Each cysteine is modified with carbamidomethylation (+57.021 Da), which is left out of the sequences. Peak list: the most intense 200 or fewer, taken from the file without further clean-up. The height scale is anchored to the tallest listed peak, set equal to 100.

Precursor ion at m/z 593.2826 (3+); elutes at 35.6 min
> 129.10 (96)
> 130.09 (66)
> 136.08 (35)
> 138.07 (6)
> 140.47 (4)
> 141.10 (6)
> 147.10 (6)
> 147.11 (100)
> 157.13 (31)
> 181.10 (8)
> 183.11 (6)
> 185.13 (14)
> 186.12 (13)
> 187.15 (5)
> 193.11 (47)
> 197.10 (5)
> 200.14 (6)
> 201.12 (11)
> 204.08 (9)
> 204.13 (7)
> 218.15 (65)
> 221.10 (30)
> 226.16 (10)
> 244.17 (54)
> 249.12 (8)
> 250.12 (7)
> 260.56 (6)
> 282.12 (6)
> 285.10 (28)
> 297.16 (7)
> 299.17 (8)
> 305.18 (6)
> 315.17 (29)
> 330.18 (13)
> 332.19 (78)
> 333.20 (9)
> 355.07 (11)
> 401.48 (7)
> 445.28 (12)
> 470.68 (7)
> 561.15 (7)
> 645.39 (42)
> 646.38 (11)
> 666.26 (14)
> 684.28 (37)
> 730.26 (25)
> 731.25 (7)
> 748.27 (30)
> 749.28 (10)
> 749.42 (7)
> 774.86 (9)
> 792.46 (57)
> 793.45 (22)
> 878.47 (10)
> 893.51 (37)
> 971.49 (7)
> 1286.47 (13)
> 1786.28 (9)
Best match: HM[Oxidation]DGFGSHTFSLINAK (near certain)
Chemical formula: C78H116N22O24S; Calculated monoisotopic mass: 1776.8254 Da; Matched intensity: 64%; Cleavages seen: 9 of 15; Species: Helicobacter pylori; Order not shown by the fragments: H1-M2, D3-S7, S11-L12
Fragment matches: 147.11 y1, 129.10 y1-H2O, 332.19 y3, 130.09 y1-NH3, 218.15 y2, 792.46 y7, 645.39 y6, 684.28 b7-CH4SO, 893.51 y8, 748.27 b7, 221.10 b2-CH4SO, 315.17 y3-NH3, 285.10 b2, 730.26 b7-H2O, 445.28 y4, 201.12 y2-NH3, 749.28 b7 M+1, 333.20 y3 M+1, 299.17 int INA, 249.12 int TF, 200.14 y2-H2O, 282.12 int GSH

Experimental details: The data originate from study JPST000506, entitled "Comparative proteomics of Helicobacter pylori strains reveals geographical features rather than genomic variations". The enzyme used for digestion was trypsin.